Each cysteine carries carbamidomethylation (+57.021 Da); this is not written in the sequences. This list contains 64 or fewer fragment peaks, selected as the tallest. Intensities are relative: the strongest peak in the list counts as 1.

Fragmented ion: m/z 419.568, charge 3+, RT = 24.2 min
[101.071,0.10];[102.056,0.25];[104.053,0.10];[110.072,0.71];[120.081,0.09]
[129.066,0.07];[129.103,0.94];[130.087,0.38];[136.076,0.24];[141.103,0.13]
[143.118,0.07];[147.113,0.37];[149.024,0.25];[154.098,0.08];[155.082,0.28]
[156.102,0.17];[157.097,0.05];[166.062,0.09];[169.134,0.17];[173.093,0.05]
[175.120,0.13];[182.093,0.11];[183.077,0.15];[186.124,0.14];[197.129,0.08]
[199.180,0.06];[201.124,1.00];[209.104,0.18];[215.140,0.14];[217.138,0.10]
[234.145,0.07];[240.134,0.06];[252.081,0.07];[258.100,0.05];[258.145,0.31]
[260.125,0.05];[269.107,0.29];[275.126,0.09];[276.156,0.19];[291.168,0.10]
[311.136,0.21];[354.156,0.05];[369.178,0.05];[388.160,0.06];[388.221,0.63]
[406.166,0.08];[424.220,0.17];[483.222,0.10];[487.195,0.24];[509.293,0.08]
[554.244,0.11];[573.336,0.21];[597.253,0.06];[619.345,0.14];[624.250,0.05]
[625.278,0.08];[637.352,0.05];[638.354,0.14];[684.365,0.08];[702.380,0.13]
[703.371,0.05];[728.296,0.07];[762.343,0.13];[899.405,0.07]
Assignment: QAELLEGKPGSK
Confidence: firm, 99%
Could also be: nothing close
Mods: none; Elemental formula: C54H93N15O19; Calculated monoisotopic mass: 1255.6772 Da; Matched intensity: 36%; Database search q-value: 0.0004; Protein match: Modification methylase EcoRI (ecoRIM, A0A0B7GPN7); Location: 206-217
Labelled peaks: [(101.07, "a1"), (102.06, "E immonium"), (129.10, "y1-H2O"), (130.09, "y1-NH3"), (147.11, "y1"), (182.09, "b2-H2O"), (183.08, "b2-NH3"), (234.15, "y2"), (291.17, "y3"), (311.14, "b3-H2O"), (388.22, "y4"), (424.22, "b4-H2O"), (573.34, "y6"), (684.37, "b6"), (702.38, "y7")]

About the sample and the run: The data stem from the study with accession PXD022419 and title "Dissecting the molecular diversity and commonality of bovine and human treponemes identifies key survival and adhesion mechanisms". Protein digestion was performed with trypsin. Note that the instrument was Q Exactive.